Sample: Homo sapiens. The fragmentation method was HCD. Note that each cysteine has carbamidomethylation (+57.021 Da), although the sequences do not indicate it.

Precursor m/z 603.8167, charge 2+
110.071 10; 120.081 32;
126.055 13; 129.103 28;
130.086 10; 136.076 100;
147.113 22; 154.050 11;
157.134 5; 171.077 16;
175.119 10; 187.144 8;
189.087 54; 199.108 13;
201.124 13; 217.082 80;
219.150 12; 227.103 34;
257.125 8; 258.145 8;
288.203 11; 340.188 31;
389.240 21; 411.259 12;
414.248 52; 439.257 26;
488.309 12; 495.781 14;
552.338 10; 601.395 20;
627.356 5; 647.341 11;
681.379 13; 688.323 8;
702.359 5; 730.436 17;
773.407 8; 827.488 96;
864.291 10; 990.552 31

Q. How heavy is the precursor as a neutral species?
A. From (m/z − 1.00728) × 2 we get 1205.619 Da.

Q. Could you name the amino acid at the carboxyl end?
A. That is lysine (K).

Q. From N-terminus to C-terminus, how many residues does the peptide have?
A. 10 residues.

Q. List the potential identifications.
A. SEYPELVLEK (secure)

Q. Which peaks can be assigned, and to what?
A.
147.113 → y1 +K
389.240 → y3 +LE
488.309 → y4 +V
601.395 → y5 +L
730.436 → y6 +E
827.488 → y7 +P
414.248 → y7++
990.552 → y8 +Y
495.781 → y8++
217.082 → b2 +SE
129.103 → y1-H2O
130.086 → y1-NH3
258.145 → y2-H2O
189.087 → a2
199.108 → int PE-CO
227.103 → int PE
340.188 → int PEL
439.257 → int PELV
552.338 → int PELVL
681.379 → int PELVLE
136.076 → immonium Y

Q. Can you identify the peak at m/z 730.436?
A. m/z 730.436 is identified as y6, representing the last 6 residues (ELVLEK), charge 1+.

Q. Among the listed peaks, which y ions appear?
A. y1, y3, y4, y5, y6, y7 and y8.

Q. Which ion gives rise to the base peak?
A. The ion observed at m/z 136.076 is immonium Y. It represents the immonium ion of tyrosine.

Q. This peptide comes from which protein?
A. Protocadherin alpha-C1 (PCDHAC1, Q9H158), residues 180 to 189.